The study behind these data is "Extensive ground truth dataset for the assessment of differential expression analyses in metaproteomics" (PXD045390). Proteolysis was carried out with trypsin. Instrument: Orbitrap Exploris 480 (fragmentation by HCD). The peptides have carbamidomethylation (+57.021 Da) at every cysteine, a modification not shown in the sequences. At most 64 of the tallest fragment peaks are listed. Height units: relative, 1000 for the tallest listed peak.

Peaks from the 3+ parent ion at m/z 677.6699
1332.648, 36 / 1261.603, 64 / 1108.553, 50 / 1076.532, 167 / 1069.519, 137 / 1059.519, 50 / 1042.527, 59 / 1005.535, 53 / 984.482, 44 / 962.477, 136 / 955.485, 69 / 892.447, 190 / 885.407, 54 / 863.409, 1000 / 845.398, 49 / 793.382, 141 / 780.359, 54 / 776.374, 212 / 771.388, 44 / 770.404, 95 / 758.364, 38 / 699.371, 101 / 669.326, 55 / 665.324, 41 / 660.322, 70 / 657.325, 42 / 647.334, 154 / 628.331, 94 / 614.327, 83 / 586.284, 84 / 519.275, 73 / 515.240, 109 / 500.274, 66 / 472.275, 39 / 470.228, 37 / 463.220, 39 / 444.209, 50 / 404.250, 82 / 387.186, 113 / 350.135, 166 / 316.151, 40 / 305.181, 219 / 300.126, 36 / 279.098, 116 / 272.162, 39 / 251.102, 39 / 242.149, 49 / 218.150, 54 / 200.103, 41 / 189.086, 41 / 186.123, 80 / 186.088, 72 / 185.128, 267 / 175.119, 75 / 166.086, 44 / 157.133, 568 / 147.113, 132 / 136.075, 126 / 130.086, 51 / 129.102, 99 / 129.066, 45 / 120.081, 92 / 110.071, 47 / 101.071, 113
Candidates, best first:
- AISDLQAAGQNVSEQDVSAK: secure
PTMs: none | Chemical formula: C83H139N25O34 | Calculated mass: 2029.9916 Da | Precursor error: -1.8 ppm | Matched intensity: 68% | Bonds covered: 17 of 19 | Protein match: DUF1476 domain-containing protein (RL2304, Q1MGX1) | Location: 70-89 | Protein's organism: Rhizobium johnstonii | Measured neutral mass: 2029.988 Da | Stretches of unproven order: A1-I2, G9-Q10
Ions assigned:
imm. Q 101.071
AG internal 129.066
y1-H2O 129.102
y1-NH3 130.086
y1 147.113
a2 157.133
b2 185.128
GQ internal 186.088
QA internal 200.103
y2 218.150
LQ internal 242.149
b3 272.162
y3 305.181
ISD internal 316.151
b4 387.186
y4 404.250
SDLQ internal 444.209
a5 472.275
b5 500.274
y5 519.275
b6 628.331
y6 647.334
b7 699.371
y7-H2O 758.364
b8 770.404
y7 776.374
y8-H2O 845.398
y8 863.409
b10 955.485
y9 962.477
b11 1069.519
y10 1076.532
y12 1261.603
y13 1332.648